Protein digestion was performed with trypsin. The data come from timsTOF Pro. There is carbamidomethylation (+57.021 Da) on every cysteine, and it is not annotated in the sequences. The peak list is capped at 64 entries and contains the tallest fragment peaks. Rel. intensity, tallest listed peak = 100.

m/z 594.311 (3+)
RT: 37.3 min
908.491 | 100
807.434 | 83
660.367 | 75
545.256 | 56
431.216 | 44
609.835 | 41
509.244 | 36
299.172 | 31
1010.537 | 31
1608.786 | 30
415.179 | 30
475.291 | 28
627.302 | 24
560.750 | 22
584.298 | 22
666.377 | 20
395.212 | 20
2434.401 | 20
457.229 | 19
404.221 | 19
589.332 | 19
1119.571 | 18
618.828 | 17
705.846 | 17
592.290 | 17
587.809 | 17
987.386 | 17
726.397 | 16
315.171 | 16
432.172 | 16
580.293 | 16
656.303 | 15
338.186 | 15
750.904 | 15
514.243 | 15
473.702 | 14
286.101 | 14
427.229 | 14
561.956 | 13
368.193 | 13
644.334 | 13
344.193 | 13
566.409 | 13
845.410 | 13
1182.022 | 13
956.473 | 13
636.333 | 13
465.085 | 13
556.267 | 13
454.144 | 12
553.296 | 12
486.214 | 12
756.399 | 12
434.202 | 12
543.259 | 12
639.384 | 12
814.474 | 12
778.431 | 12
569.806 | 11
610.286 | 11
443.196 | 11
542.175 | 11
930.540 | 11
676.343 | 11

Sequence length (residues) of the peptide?
Peptide length = 16 residues.

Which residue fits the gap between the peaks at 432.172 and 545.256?
The gap amounts to 113.084; the matching residue is leucine or isoleucine (L/I) at residue mass 113.084.

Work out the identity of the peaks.
908.491 = y8; 807.434 = y7; 660.367 = y6; 545.256 = b5; 431.216 = int(STEI); 609.835 = y11-H2O^2+; 299.172 = int(ANI); 475.291 = y4; 627.302 = b6-NH3; 666.377 = y12-H2O^2+; 395.212 = y7-H2O^2+; 404.221 = y7^2+; 589.332 = y5; 1119.571 = y10-H2O; 618.828 = y11^2+; 432.172 = b4; 286.101 = b3-NH3; 427.229 = int(ANIQ); 644.334 = b6; 344.193 = y3-H2O; 956.473 = b9-H2O; 434.202 = int(TFAN)

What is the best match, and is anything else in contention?
* NSTEIVQTTFANIQSK, probability 0.99

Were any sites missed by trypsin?
No missed cleavages.

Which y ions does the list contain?
y4, y5, y6, y7, y8 and y11.

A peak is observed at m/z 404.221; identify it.
m/z 404.221 is labelled y7^2+, which refers to the last 7 residues (FANIQSK), charge 2+.

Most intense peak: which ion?
The signal at m/z 908.491 corresponds to y8, namely the last 8 residues (TFANIQSK), charge 1+.